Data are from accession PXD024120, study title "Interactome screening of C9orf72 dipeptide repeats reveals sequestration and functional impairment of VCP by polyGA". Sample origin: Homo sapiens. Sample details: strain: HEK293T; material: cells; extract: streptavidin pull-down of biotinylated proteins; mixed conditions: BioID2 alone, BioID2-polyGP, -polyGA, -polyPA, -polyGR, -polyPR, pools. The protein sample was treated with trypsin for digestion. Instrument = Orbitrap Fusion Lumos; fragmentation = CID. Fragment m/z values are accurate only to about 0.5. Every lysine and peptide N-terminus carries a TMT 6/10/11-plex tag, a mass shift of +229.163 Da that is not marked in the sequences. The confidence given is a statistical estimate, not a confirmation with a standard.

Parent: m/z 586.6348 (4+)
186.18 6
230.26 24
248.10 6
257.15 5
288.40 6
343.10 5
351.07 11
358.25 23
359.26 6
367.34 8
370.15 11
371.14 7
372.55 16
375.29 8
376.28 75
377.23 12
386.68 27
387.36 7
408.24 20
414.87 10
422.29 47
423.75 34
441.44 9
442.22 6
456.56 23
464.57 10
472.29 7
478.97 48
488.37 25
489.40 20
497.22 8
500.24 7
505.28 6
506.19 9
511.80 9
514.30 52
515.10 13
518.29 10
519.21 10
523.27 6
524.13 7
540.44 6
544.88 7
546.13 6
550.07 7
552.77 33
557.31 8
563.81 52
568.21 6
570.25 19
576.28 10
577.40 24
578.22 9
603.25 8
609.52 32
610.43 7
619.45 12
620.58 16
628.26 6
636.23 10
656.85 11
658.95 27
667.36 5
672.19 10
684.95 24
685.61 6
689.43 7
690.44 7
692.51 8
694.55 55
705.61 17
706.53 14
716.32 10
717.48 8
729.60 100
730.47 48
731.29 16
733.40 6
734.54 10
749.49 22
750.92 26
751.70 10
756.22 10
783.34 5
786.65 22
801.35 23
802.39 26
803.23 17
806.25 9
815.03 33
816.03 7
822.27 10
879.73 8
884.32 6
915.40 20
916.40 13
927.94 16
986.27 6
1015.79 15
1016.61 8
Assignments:
| m/z | ion |
|---|---|
| 376.28 | y1 |
| 694.55 | y8²⁺ |
| 563.81 | b7²⁺ |
| 514.30 | b6²⁺ |
| 478.97 | b5²⁺ |
| 422.29 | b4²⁺ |
| 423.75 | y3²⁺ |
| 552.77 | y5²⁺ |
| 609.52 | y6²⁺ |
| 658.95 | y7²⁺ |
| 750.92 | y9²⁺ |
| 684.95 | b9²⁺ |
| 786.65 | y10²⁺ |
| 749.49 | b10²⁺ |
| 620.58 | b8²⁺ |
| 377.23 | y1 13C |
| 822.27 | y11²⁺ |
| 806.25 | b11²⁺ |
| 367.34 | y2²⁺ |
| 733.40 | y2 |
Candidates:
* KNAAIAVLEELKK 0.99
Calculated mass: 2342.5072 Da
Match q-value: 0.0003
Measured neutral mass: 2342.510 Da
Residues the ladder does not order: K1-N2